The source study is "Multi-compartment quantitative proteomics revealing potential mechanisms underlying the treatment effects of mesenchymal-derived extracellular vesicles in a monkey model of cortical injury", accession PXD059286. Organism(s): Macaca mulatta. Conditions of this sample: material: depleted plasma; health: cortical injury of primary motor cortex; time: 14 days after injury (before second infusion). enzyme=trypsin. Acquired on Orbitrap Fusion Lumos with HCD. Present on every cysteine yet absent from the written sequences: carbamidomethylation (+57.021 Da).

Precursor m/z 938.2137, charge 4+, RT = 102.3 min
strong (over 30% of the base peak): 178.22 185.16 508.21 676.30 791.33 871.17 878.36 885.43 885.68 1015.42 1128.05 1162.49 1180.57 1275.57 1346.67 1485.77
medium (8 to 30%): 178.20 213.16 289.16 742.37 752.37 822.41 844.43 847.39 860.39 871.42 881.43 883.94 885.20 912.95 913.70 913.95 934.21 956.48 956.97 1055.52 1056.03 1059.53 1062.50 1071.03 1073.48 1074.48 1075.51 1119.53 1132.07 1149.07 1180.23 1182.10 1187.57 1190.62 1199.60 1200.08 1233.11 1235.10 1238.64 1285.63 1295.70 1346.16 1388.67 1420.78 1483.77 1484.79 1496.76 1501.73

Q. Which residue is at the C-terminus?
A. Arginine [R].

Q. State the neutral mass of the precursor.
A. The m/z less the proton mass (1.00728), all multiplied by 4, is 3748.826 Da.

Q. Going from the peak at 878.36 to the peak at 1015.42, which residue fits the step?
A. Taking the difference yields 137.06, in agreement with histidine (H), residue mass 137.06.

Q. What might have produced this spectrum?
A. VLGPFCGEKAPEPINTQSHSVLILFHSDNSGENR
P(correct): 0.99
Next best: nothing close

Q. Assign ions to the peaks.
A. 289.16 y(2)+, 676.30 y(6)+, 791.33 y(7)+, 878.36 y(8)+, 1015.42 y(9)+, 508.21 y(9)++, 1162.49 y(10)+, 1275.57 y(11)+, 1388.67 y(12)+, 1501.73 y(13)+, 844.43 y(15)++, 912.95 y(16)++, 956.48 y(17)++, 1071.03 y(19)++, 1128.05 y(20)++, 752.37 y(20)+++, 1233.11 y(22)++, 822.41 y(22)+++, 1346.16 y(24)++, 213.16 b(2)+, 860.39 b(8)+, 1059.53 b(10)+, 1285.63 b(12)+, 1075.51 b(20)++, 742.37 y(13)-H2O++, 1062.50 y(19)-NH3++, 1119.53 y(20)-NH3++, 185.16 a(2)+, 956.97 y(17)++ iso1, 1346.67 y(24)++ iso1

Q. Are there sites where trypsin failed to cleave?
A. Total missed: 1 (after K9).

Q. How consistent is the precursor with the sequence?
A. That is an error of -0.3 ppm, since the calculated m/z is 938.2140.

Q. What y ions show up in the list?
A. y2, y6, y7, y8, y9, y10, y11, y12, y13, y15, y16, y17, y19, y20, y22 and y24.